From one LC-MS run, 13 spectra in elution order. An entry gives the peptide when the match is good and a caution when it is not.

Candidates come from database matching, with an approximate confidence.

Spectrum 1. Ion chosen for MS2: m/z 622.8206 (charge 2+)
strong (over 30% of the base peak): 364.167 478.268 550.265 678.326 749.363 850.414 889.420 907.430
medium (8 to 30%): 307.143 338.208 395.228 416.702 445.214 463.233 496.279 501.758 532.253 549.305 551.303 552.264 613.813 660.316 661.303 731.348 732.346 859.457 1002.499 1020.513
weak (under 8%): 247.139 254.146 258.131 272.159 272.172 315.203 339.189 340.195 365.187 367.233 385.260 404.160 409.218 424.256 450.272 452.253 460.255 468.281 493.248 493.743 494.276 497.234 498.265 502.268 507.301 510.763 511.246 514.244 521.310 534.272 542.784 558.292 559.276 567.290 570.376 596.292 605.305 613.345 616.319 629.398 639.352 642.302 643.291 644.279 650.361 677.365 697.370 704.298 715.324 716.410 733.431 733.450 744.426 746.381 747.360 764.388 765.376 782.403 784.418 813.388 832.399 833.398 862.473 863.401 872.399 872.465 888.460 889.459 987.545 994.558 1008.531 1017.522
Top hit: (pyro)-EILGTAQSVGC(cam)K (prob. 75%)
Peak identities: 272.159 [int LGT], 307.143 [y(2)], 338.208 [b(3)], 364.167 [y(3)], 367.233 [a(4)], 395.228 [b(4)], 404.160 [int SVGC(cam)], 416.702 [y(8)-H2O 2+], 445.214 [y(9)-H2O 2+], 463.233 [y(4)], 468.281 [a(5)], 478.268 [b(5)-H2O], 496.279 [b(5)], 501.758 [y(10)-H2O 2+], 510.763 [y(10) 2+], 532.253 [y(5)-H2O], 549.305 [b(6)-H2O], 550.265 [y(5)], 558.292 [y(11)-H2O 2+], 613.813 [precursor-H2O 2+], 660.316 [y(6)-H2O], 661.303 [y(6)-NH3], 677.365 [b(7)-H2O], 678.326 [y(6)], 731.348 [y(7)-H2O], 732.346 [y(7)-NH3], 749.363 [y(7)], 764.388 [b(8)-H2O], 765.376 [b(8)-NH3], 782.403 [b(8)], 832.399 [y(8)-H2O], 850.414 [y(8)], 889.420 [y(9)-H2O], 907.430 [y(9)], 1002.499 [y(10)-H2O], 1020.513 [y(10)]

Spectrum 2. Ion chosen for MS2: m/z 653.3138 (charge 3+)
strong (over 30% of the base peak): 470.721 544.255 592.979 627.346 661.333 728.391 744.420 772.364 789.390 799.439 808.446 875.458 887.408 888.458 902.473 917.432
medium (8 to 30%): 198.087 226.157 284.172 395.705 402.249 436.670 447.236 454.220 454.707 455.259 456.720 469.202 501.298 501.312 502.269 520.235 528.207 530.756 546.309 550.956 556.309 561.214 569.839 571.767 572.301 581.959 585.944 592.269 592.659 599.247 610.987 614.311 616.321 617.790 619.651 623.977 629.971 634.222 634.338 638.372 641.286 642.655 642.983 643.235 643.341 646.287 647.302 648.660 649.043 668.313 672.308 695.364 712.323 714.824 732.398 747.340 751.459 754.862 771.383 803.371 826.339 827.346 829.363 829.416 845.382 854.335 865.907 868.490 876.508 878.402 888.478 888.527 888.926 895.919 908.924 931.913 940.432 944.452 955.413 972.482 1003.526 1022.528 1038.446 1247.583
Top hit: AIGS(-h2o)GSEGADQTLQDVYHK (prob. 25%); else AIGSGS(-h2o)EGADQTLQDVYHK (prob. 25%); else AIGSGSE(-h2o)GADQTLQDVYHK (prob. 20%); else AIGSGSEGAD(-h2o)QTLQDVYHK (prob. 15%)
Peak identities (best match): 284.172 [y(2)], 447.236 [y(3)], 502.269 [y(8) 2+], 546.309 [y(4)], 641.286 [b(8)], 647.302 [precursor-H2O 3+], 661.333 [y(5)], 712.323 [b(9)], 771.383 [y(6)-H2O], 772.364 [y(6)-NH3], 789.390 [y(6)], 827.346 [b(10)], 878.402 [y(17)-H2O 2+], 887.408 [y(17) 2+], 902.473 [y(7)], 955.413 [b(11)], 1003.526 [y(8)], 1038.446 [b(12)-H2O]

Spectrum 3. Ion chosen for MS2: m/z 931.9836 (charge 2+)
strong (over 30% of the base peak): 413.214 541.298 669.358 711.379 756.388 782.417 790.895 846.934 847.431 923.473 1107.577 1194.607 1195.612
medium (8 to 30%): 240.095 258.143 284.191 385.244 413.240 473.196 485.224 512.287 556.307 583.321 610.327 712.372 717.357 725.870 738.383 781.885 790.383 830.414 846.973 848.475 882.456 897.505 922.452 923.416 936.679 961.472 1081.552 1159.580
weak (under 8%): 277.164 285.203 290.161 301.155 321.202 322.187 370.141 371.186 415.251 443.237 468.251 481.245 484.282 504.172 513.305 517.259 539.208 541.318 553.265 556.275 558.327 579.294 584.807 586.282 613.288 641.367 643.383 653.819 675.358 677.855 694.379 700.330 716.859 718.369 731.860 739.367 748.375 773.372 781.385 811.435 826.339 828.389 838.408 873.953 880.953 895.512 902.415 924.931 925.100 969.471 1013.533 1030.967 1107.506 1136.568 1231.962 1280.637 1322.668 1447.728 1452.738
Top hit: VAIEQQSPDIAQAVHEK (prob. 50%); else VALEQQSPDIAQAVHEK (prob. 50%)
Peak identities (best match): 258.143 [y(2)-H2O], 284.191 [b(3)], 385.244 [a(4)], 413.214 [y(3)], 413.240 [b(4)], 473.196 [int EQQS], 512.287 [y(4)], 513.305 [a(5)], 541.298 [b(5)], 583.321 [y(5)], 641.367 [a(6)], 669.358 [b(6)], 711.379 [y(6)], 716.859 [y(13)-H2O 2+], 717.357 [y(13)-NH3 2+], 725.870 [y(13) 2+], 738.383 [b(7)-H2O], 739.367 [b(7)-NH3], 756.388 [b(7)], 781.385 [y(14)-H2O 2+], 781.885 [y(14)-NH3 2+], 782.417 [y(7)], 790.383 [y(14) 2+], 838.408 [y(15)-NH3 2+], 846.934 [y(15) 2+], 847.431 [y(15) 2+ 13C], 882.456 [y(16) 2+], 895.512 [y(8)], 923.473 [precursor-NH3 2+], 1081.552 [b(10)], 1107.577 [y(10)], 1194.607 [y(11)], 1195.612 [y(11) 13C], 1280.637 [b(12)], 1322.668 [y(12)]

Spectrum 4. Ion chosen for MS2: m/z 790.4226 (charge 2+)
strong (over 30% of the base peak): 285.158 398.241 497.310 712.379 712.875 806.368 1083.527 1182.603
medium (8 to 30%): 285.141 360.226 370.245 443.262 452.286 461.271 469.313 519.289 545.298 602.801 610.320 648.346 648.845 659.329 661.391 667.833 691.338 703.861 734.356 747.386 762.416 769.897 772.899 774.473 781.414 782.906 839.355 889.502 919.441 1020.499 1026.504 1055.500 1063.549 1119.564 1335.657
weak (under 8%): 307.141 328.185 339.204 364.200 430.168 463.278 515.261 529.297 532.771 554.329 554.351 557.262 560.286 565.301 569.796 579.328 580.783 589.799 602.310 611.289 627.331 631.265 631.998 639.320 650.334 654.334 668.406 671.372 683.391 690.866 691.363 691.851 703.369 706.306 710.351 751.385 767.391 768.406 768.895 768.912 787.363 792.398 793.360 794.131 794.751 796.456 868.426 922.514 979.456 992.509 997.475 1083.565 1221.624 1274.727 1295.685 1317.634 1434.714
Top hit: GVQLVGDDLTVTNVK with a sodium ion in place of a proton (+21.982 Da) (unlocalised) (prob. 90%)
Peak identities: 285.158 [b(3)], 360.226 [y(3)], 370.245 [a(4)], 398.241 [b(4)], 443.262 [y(4)-H2O], 461.271 [y(4)], 469.313 [a(5)], 497.310 [b(5)], 554.329 [b(6)], 648.346 [y(12) 2+], 661.391 [y(6)], 691.338 [b(7)], 703.369 [y(13)-H2O 2+], 703.861 [y(13)-NH3 2+], 712.379 [y(13) 2+], 712.875 [y(13) 2+ 13C], 774.473 [y(7)], 781.414 [precursor-H2O 2+], 806.368 [b(8)], 889.502 [y(8)], 919.441 [b(9)], 992.509 [a(10)], 1020.499 [b(10)], 1026.504 [y(9)], 1083.527 [y(10)], 1119.564 [b(11)], 1182.603 [y(11)], 1295.685 [y(12)], 1317.634 [b(13)-NH3]

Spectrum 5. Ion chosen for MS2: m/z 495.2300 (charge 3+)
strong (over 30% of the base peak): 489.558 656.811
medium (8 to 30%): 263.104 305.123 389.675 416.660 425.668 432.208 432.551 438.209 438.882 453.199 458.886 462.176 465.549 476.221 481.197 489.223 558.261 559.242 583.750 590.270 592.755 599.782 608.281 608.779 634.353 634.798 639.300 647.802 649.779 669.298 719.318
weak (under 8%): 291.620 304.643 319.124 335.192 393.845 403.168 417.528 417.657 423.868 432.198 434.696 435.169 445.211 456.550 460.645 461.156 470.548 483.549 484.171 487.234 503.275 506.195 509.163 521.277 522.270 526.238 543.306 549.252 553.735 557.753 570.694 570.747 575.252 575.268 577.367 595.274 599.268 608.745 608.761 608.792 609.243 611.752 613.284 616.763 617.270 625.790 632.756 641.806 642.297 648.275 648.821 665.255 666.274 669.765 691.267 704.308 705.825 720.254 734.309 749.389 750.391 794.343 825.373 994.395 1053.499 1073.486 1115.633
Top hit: GNPTVEVDLWTSK, carrying a calcium ion in place of two protons (+37.947 Da) at an undetermined site (prob. 90%)
Peak identities: 335.192 [y(3)], 438.209 [y(11) 3+], 476.221 [y(12) 3+], 489.223 [precursor-H2O 3+], 489.558 [precursor-NH3 3+], 521.277 [y(4)], 549.252 [y(9)-NH3 2+], 557.753 [y(9) 2+], 599.268 [y(10)-H2O 2+], 608.281 [y(10) 2+], 608.779 [y(10) 2+ 13C], 634.353 [y(5)], 647.802 [y(11)-H2O 2+], 656.811 [y(11) 2+], 749.389 [y(6)]

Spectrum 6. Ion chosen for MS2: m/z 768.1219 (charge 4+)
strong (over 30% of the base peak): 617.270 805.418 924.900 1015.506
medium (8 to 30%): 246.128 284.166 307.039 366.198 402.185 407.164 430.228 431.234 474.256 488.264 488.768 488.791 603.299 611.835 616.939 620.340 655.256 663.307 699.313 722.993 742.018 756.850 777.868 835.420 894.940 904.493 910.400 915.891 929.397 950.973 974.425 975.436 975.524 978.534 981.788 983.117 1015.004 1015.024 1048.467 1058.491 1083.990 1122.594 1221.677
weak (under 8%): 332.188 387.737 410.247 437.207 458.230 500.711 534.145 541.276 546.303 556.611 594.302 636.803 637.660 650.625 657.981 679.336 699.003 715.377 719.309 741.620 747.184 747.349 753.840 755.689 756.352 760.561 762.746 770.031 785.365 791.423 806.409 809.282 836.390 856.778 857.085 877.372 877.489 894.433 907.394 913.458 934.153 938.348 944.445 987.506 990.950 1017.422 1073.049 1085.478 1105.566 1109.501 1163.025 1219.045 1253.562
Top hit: KIGYASQGVAFVPISGWHGDNMIEPTEK, carrying a potassium ion in place of a proton (+37.956 Da) at an undetermined site (prob. 40%)
Peak identities: 474.256 [y(4)], 488.264 [b(10) 2+], 541.276 [int PISGW], 603.299 [y(5)], 616.939 [y(16) 3+], 617.270 [y(16) 3+ 13C], 620.340 [b(6)], 755.689 [y(20) 3+], 785.365 [b(22) 3+], 805.418 [b(8)], 904.493 [b(9)], 915.891 [y(16)-H2O 2+], 924.900 [y(16) 2+], 944.445 [y(8)-NH3], 974.425 [y(17) 2+], 975.524 [b(10)], 1105.566 [b(11)-NH3], 1122.594 [b(11)], 1221.677 [b(12)]

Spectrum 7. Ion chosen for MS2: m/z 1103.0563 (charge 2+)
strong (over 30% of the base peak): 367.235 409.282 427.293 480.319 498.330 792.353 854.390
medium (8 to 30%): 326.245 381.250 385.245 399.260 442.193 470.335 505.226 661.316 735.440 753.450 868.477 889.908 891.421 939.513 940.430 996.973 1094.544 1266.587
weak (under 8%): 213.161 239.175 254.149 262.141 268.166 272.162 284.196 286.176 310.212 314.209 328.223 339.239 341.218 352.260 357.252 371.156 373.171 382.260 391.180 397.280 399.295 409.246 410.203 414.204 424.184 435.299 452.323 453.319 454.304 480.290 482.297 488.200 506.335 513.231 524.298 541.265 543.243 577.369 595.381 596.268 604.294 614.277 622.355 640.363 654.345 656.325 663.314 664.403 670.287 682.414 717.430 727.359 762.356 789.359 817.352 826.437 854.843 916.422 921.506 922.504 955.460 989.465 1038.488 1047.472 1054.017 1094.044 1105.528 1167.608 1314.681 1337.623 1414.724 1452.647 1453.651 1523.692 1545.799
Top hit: none found

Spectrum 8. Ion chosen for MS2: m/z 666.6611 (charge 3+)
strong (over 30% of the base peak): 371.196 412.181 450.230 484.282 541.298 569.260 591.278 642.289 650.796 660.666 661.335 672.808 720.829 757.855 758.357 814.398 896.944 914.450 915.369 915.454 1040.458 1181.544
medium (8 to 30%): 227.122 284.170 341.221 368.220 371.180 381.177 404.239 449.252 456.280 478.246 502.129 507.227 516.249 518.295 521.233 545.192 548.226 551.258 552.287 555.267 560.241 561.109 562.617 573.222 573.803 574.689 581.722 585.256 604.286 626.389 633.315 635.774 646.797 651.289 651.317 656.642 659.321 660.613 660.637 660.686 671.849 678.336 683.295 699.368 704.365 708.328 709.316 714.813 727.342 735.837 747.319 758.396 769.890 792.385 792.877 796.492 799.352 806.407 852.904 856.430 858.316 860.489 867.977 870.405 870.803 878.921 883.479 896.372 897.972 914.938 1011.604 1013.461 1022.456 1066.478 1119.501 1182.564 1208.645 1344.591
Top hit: GIAELGIYPAVDPLDSTSR plus an aluminium ion in place of three protons (+23.958 Da), site not determined (prob. 90%)
Peak identities: 371.196 [b(4)], 450.230 [y(4)], 456.280 [a(5)], 484.282 [b(5)], 507.227 [y(9) 2+], 541.298 [b(6)], 591.278 [y(11) 2+], 660.666 [precursor-H2O 3+], 672.808 [y(12) 2+], 720.829 [y(13)-NH3 2+], 757.855 [y(14) 2+], 758.357 [y(14) 2+ 13C], 799.352 [y(7)], 814.398 [y(15) 2+], 870.405 [y(16)-NH3 2+], 878.921 [y(16) 2+], 896.372 [y(8)-H2O], 914.450 [y(17) 2+], 1013.461 [y(9)], 1066.478 [y(10)-H2O], 1181.544 [y(11)], 1344.591 [y(12)]

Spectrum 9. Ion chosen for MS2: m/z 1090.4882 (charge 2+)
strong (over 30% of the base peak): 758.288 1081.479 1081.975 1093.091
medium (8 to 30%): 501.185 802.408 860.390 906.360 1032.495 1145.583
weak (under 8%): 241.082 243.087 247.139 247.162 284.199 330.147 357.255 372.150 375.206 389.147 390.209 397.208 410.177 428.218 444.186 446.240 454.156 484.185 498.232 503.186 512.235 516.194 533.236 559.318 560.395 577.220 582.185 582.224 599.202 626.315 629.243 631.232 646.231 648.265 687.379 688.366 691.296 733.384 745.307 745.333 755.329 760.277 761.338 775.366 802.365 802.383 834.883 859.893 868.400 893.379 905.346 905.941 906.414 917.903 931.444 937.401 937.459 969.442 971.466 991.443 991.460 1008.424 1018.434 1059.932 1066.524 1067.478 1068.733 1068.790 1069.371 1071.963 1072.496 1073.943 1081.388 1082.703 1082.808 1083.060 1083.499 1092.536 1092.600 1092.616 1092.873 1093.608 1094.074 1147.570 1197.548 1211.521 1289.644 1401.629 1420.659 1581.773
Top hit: QAFDDAIAELDTLNEDSYK with a sodium ion in place of a proton (+21.982 Da) (unlocalised) (prob. 75%)
Peak identities: 330.147 [b(3)-NH3], 397.208 [y(3)], 444.186 [b(4)-H2O], 512.235 [y(4)], 577.220 [b(5)], 631.232 [b(6)-NH3], 648.265 [b(6)], 755.329 [y(6)], 761.338 [b(7)], 802.383 [y(14) 2+], 859.893 [y(15) 2+], 868.400 [y(7)], 969.442 [y(8)], 1081.479 [precursor-H2O 2+], 1081.975 [precursor-NH3 2+], 1197.548 [y(10)], 1211.521 [b(11)], 1401.629 [y(12)-H2O]

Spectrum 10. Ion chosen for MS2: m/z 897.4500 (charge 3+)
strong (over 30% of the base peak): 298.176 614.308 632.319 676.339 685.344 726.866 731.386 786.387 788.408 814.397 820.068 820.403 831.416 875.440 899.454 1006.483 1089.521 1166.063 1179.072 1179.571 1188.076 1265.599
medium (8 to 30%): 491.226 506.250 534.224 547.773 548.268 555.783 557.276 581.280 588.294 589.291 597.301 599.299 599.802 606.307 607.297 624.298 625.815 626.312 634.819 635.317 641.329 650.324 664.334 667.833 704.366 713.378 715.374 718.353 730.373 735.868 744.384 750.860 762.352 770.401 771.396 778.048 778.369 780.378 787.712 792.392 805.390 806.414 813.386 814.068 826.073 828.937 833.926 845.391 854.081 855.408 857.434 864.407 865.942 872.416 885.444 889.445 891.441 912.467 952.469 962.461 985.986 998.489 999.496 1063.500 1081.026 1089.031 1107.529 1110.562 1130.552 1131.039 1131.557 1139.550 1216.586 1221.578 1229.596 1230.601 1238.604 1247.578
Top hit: unassigned

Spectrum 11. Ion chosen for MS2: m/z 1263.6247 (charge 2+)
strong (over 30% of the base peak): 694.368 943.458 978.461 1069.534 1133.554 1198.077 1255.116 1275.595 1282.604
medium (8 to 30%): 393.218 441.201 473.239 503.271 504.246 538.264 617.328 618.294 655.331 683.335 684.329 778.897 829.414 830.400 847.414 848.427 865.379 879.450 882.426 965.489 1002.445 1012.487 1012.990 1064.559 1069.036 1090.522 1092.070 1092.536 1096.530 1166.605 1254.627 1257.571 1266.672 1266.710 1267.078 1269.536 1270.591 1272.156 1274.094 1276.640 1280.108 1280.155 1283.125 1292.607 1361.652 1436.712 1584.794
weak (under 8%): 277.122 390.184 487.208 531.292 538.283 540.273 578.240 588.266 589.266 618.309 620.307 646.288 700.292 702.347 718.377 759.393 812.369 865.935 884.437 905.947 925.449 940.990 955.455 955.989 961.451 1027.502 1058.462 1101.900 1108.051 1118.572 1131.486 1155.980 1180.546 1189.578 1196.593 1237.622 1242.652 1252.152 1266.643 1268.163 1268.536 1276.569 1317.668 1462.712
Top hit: YGAFVRP(ox)SAVTVGDFPEVDLEEL (prob. 70%)
Peak identities: 390.184 [y(3)], 441.201 [int PEVD], 473.239 [int FPEV], 503.271 [y(4)], 538.264 [b(5)], 618.294 [y(5)], 694.368 [b(6)], 925.449 [y(8)-H2O], 943.458 [y(8)], 965.489 [b(9)], 1012.487 [b(19) 2+], 1012.990 [b(19) 2+ 13C], 1064.559 [b(10)], 1069.036 [b(20) 2+], 1090.522 [y(9)], 1133.554 [b(21) 2+], 1189.578 [b(22)-NH3 2+], 1198.077 [b(22) 2+], 1254.627 [precursor-H2O 2+], 1255.116 [precursor-NH3 2+], 1361.652 [y(12)], 1436.712 [b(14)], 1462.712 [y(13)]

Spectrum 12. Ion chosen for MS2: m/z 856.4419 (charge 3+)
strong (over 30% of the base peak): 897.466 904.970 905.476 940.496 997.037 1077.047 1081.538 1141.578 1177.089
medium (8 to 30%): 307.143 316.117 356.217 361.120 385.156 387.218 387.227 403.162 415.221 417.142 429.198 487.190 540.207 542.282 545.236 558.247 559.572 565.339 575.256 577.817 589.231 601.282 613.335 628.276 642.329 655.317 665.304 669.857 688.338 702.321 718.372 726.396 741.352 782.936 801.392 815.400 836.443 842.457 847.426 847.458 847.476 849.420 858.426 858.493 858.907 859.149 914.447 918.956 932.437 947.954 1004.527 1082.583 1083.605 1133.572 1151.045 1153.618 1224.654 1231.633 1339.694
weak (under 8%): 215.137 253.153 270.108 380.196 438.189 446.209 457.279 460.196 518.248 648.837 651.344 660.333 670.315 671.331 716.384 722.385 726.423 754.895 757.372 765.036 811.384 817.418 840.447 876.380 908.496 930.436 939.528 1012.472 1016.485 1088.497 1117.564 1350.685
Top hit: TIAEC(cam)LADELINAAK(cam)GSSTSFAIK (prob. 90%)
Peak identities: 215.137 [b(2)], 356.217 [int ELI], 361.120 [int AEC(cam)], 385.156 [int EC(cam)L-H2O], 403.162 [int EC(cam)L], 415.221 [b(4)], 429.198 [int LADE], 565.339 [y(5)], 575.256 [b(5)], 669.857 [y(13) 2+], 670.315 [b(6)-H2O], 688.338 [b(6)], 726.396 [y(14) 2+], 741.352 [b(7)-H2O], 782.936 [y(15) 2+], 840.447 [y(8)], 847.458 [y(16) 2+], 897.466 [y(9)], 904.970 [y(17) 2+], 905.476 [y(17) 2+ 13C], 940.496 [y(18) 2+], 997.037 [y(19) 2+], 1077.047 [y(20) 2+], 1082.583 [y(10)], 1141.578 [y(21) 2+], 1153.618 [y(11)], 1177.089 [y(22) 2+], 1224.654 [y(12)]

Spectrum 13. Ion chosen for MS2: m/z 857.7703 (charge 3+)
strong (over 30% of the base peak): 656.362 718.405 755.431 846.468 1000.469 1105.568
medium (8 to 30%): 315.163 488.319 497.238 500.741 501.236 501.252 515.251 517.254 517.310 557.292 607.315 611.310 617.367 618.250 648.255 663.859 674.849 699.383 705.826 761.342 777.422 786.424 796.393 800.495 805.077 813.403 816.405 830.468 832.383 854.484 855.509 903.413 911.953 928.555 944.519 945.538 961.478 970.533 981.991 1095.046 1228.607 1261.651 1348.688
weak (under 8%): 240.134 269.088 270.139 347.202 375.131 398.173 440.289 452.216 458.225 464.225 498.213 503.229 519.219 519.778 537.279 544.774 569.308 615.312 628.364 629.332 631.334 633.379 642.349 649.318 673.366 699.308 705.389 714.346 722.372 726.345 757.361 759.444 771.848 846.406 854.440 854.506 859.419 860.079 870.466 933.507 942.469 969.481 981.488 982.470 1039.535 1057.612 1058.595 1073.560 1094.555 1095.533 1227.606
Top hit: EATNVLNAFLASLNLPAAIEDS(fo)GGR (prob. 35%)
Peak identities: 240.134 [int PAA], 315.163 [int TNV], 398.173 [b(4)-H2O], 452.216 [y(9) 2+], 497.238 [b(5)-H2O], 498.213 [b(5)-NH3], 500.741 [y(10) 2+], 515.251 [b(5)], 519.219 [y(5)], 611.310 [b(6)-NH3], 648.255 [y(6)], 714.346 [y(14) 2+], 761.342 [y(7)], 796.393 [b(8)-NH3], 813.403 [b(8)], 832.383 [y(8)], 903.413 [y(9)], 942.469 [b(9)-H2O], 982.470 [y(10)-H2O], 1000.469 [y(10)], 1073.560 [b(10)], 1095.533 [y(11)-H2O], 1227.606 [y(12)]

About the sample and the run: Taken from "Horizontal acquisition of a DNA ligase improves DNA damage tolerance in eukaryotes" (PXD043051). Sample organism: Adineta vaga. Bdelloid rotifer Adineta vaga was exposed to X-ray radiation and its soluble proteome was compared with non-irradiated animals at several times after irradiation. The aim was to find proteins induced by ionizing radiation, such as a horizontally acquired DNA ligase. The sample: material: whole animal soluble protein extract. Digest: trypsin. Instrument = timsTOF Pro.